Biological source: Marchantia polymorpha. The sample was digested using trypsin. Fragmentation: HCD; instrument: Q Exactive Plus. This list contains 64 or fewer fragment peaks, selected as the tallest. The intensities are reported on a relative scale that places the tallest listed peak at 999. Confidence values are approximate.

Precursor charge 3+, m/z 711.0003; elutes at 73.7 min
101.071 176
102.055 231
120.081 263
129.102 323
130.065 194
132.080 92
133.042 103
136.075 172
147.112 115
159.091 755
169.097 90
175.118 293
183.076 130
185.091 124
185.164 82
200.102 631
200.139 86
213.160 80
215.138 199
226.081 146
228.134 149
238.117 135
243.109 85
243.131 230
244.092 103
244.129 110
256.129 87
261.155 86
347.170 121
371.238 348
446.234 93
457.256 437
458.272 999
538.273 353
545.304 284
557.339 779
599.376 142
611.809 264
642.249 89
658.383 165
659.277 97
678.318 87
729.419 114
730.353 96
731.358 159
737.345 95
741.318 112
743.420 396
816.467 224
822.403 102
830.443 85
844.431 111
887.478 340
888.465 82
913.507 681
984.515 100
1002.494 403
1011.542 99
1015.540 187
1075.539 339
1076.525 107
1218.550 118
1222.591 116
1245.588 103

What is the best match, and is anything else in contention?
LENNGMVQNEDGSWVSPVR [99%]

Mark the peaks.
101.071 Imm-Q | 102.055 Imm-E | 159.091 Imm-W | 175.118 y1 | 215.138 a2 | 243.131 b2 | 371.238 y3 | 458.272 y4 | 557.339 y5 | 642.249 b6-NH3 | 659.277 b6 | 678.318 y12-H2O^2 | 741.318 b7-NH3 | 743.420 y6 | 830.443 y7 | 887.478 y8 | 1002.494 y9 | 1245.588 y11

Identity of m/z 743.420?
That's y6 at m/z 743.420, in other words the last 6 residues (WVSPVR), charge 1+.